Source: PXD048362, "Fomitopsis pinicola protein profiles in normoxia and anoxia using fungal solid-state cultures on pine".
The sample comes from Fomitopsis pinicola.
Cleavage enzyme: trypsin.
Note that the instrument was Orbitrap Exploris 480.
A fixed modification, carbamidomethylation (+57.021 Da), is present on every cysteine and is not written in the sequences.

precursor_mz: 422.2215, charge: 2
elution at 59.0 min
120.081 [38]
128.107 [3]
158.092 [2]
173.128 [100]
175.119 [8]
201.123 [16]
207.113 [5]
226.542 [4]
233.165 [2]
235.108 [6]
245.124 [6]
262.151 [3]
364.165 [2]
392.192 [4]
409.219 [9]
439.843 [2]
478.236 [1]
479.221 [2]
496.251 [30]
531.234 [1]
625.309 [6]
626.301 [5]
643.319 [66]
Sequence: SLFSFSR
Est. probability: 99%
Mods: none; Theoretical neutral mass: 842.4287 Da; Error: -0.2 ppm; Share of listed intensity explained: 94%; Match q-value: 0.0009; Source protein: ADP/ATP translocase (FOMPIDRAFT_1022048, S8EI11); Location: 103-109; Observed mass: 842.428 Da; Residues the ladder does not order: S1-L2
Peaks accounted for: 173.128 a2, 643.319 y5, 120.081 immonium F, 496.251 y4, 201.123 b2, 409.219 y3, 175.119 y1, 245.124 y2-NH3, 625.309 y5-H2O, 235.108 int. FS, 207.113 int. FS-CO, 392.192 y3-NH3, 262.151 y2, 158.092 y1-NH3, 479.221 y4-NH3, 478.236 y4-H2O